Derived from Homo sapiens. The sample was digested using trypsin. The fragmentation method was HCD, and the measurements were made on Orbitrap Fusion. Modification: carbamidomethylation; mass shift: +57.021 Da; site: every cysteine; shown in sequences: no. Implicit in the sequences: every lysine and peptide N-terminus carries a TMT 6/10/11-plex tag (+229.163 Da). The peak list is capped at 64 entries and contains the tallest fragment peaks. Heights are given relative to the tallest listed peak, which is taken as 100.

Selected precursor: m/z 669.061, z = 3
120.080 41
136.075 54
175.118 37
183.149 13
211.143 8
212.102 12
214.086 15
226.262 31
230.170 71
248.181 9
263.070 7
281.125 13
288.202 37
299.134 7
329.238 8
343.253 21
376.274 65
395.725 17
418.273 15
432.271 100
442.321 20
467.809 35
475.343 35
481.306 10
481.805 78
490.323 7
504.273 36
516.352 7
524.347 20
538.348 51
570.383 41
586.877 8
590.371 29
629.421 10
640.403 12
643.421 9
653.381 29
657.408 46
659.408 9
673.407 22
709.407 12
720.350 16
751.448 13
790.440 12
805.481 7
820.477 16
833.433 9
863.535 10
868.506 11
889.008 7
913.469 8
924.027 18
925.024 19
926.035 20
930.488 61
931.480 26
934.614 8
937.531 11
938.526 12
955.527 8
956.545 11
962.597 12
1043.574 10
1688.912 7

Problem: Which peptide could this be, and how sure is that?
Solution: FKEVIPITDSELR
Conf.: almost certain

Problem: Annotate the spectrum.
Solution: 432.271 (b_3++) | 481.805 (b_4++) | 230.170 (tag ion) | 930.488 (y_8+) | 538.348 (b_5++) | 120.080 (imm F) | 175.118 (y_1+) | 288.202 (y_2+) | 504.273 (y_4+) | 720.350 (y_6+) | 751.448 (b_9++) | 962.597 (b_4+) | 1043.574 (y_9+) | 863.535 (b_3+) | 833.433 (y_7+) | 643.421 (b_7++) | 913.469 (y_8-NH3+) | 586.877 (b_6++) | 934.614 (a_4+)